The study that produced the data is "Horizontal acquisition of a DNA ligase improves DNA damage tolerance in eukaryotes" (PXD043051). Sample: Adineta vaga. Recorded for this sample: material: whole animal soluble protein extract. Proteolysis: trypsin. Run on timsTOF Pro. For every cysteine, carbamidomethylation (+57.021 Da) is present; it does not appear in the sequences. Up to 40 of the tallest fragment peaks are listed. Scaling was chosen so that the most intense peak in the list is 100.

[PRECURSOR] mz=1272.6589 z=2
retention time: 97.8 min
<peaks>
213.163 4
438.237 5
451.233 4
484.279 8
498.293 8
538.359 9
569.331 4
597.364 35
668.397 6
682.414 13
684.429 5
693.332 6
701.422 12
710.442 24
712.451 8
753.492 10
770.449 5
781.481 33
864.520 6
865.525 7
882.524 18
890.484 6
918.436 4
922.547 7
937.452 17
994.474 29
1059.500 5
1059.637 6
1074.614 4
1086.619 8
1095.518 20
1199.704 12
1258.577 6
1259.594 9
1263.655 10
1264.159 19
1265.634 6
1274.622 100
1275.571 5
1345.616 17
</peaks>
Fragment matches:
- 213.163: b2
- 451.233: y3
- 484.279: b5
- 597.364: b6
- 693.332: y5
- 710.442: b7
- 781.481: b8
- 864.520: b9-H2O
- 882.524: b9
- 937.452: y7
- 994.474: y8
- 1086.619: b11
- 1095.518: y9
- 1199.704: b12
- 1258.577: y10
- 1263.655: precursor-H2O++
- 1264.159: precursor-NH3++
- 1345.616: y11
First choice: LVGDVLLATGFLSYTGPFNQEFR (almost certain, 99%)
Modified residues: none
Error: -1.1 ppm
Explained intensity: 53%
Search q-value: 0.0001
Observed mass: 2543.303 Da